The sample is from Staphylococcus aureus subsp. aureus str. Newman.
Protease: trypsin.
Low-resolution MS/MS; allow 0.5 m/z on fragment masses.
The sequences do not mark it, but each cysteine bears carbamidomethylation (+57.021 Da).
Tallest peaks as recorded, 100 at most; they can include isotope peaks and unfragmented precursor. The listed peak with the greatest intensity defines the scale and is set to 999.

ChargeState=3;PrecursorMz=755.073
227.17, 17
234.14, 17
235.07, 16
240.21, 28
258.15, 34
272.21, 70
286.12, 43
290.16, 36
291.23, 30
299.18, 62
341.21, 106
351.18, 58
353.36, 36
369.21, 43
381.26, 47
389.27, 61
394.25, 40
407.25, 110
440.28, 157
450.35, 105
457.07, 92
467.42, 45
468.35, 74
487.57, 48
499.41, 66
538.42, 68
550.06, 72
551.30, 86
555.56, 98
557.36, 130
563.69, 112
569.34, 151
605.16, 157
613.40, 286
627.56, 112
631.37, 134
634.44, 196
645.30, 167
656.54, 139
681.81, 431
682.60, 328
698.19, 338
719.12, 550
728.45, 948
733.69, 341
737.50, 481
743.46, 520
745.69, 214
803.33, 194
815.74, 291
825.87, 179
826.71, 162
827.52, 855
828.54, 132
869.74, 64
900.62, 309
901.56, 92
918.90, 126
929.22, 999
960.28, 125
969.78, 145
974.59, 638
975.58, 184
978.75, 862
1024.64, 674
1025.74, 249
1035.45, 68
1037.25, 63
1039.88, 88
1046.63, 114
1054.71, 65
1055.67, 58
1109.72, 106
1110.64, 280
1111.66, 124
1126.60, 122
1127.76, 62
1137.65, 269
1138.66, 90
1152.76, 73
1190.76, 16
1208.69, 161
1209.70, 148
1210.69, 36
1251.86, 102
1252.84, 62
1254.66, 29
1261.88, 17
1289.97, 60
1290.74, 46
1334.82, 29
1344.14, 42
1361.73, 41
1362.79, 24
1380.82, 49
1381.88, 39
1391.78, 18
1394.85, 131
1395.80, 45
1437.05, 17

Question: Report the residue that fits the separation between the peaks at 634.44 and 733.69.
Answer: The gap equals 99.25 and corresponds to valine (V), which has a residue mass of 99.07.

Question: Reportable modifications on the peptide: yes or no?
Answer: Reportable modification: yes; a heavy SILAC label on K3, a heavy SILAC label on K8 and a heavy SILAC label on R20.

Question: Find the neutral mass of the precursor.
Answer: Taking the proton mass 1.00728 off the m/z and then multiplying by 3 gives 2262.197 Da.

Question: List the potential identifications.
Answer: GNK[Label:13C(6)15N(2)]VNIVK[Label:13C(6)15N(2)]GEAYFVDNNSLR[Label:13C(6)15N(4)]
P(correct): 99%

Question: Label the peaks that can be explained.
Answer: 929.22 = y16++ | 728.45 = y6 | 978.75 = y17++ | 827.52 = y7 | 974.59 = y8 | 719.12 = b13++ | 733.69 = b7 | 698.19 = y12++ or y18+++ | 815.74 = y14++ | 613.40 = y5 | 1137.65 = y9 | 634.44 = b6 | 975.58 = y8 isotope | 825.87 = b15++ | 645.30 = b12++ | 1208.69 = y10 | 605.16 = y10++ | 569.34 = y9++ | 1209.70 = y10 isotope | 969.78 = y17-H2O++ | 828.54 = y7 isotope | 1394.85 = y12 | 1126.60 = b11 | 1046.63 = y18++ | 407.25 = b4 | 1109.72 = b11-NH3 | 1138.66 = y9 isotope | 551.30 = b15+++ | 499.41 = y4 | 869.74 = b8 | 1127.76 = b11 isotope | 389.27 = b4-H2O | 1395.80 = y12 isotope | 290.16 = b3-H2O

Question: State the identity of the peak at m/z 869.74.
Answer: The peak at m/z 869.74 is assigned to b8, which represents the first 8 residues (GNKVNIVK), charge 1+.

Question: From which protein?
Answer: Dihydrolipoyl dehydrogenase (pdhD, P0A0E8), residues 109 to 128 (other genes whose proteins hold it: 2).